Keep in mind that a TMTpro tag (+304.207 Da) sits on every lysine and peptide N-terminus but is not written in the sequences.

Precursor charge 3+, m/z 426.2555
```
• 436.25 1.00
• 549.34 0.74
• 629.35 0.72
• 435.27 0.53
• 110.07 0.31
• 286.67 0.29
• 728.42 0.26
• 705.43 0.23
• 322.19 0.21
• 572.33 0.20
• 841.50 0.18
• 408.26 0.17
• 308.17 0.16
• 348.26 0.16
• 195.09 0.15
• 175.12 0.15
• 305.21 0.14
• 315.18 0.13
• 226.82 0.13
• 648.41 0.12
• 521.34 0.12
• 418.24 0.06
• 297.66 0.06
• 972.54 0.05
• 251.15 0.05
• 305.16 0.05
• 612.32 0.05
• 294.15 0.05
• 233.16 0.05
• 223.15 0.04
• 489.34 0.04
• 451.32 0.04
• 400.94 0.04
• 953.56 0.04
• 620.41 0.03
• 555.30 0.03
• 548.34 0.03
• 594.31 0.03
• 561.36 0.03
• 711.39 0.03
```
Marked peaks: 110.07 = immonium H; 175.12 = y1+; 195.09 = int. GH; 223.15 = int. HL-CO; 251.15 = int. HL; 286.67 = y4++; 294.15 = int. VGH; 305.16 = y2-NH3+; 305.21 = cleaved tag; 308.17 = int. GHL; 315.18 = y5++; 322.19 = y2+; 408.26 = a1+; 418.24 = y3-NH3+; 435.27 = y3+; 436.25 = b1+; 521.34 = a2+; 549.34 = b2+; 555.30 = y4-NH3+; 572.33 = y4+; 612.32 = y5-NH3+; 620.41 = a3+; 629.35 = y5+; 648.41 = b3+; 705.43 = b4+; 711.39 = y6-NH3+; 728.42 = y6+; 841.50 = y7+
Interpretation: MLVGHLFR [99%]
Mods: only the fixed ones
Formula: C53[13C]7H98N14[15N]2O12S
Theoretical neutral mass: 1275.7446 Da
Precursor mass error: +0.0 ppm
Protein match: Lipoprotein releasing system transmembrane protein (Bd1774, Q6MM69)
Species: Bdellovibrio bacteriovorus
Measured neutral mass: 1275.745 Da
Order taken from the database: none

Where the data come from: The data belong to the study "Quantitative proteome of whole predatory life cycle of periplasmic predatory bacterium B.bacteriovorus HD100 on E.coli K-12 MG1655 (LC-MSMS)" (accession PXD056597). The sample material stems from Bdellovibrio bacteriovorus HD100. Sample details: strain: HD100 and K-12 MG1655; material: cell pellet; genotype: wild type; medium: Ca/HEPES buffer. Proteins were proteolysed with trypsin. Spectra were acquired on Orbitrap Fusion Lumos.